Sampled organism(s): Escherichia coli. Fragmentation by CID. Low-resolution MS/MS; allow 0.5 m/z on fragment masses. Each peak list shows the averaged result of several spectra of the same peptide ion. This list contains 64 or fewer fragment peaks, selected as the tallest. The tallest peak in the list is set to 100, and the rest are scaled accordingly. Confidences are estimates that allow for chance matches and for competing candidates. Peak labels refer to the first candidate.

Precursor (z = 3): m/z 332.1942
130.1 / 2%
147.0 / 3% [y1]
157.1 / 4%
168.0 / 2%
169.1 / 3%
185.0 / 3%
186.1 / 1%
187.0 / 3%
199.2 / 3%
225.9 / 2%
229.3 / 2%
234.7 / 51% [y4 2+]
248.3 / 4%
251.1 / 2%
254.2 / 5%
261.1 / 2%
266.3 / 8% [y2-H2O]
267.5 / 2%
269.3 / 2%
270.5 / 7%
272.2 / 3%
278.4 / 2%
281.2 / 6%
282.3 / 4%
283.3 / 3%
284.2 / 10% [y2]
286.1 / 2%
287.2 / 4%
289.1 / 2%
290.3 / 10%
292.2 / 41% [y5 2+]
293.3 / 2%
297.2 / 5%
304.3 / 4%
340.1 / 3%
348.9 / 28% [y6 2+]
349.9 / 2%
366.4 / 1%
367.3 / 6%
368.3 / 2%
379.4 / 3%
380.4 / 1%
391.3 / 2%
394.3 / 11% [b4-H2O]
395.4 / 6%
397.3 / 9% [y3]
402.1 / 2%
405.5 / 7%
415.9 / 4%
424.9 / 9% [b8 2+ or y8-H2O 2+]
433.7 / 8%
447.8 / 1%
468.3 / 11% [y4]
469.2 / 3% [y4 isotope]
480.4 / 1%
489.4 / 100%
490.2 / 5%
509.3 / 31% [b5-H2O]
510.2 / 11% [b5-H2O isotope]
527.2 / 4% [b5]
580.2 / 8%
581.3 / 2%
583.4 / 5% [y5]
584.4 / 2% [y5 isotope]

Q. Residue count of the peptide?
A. Length: 9 residues.

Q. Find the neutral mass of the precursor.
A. In daltons, 993.561, from (m/z − 1.00728) × 3.

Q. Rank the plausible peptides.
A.
1. QGLLDALHK (confidence 0.99)

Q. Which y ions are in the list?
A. y1, y2, y3, y4, y5 and y6.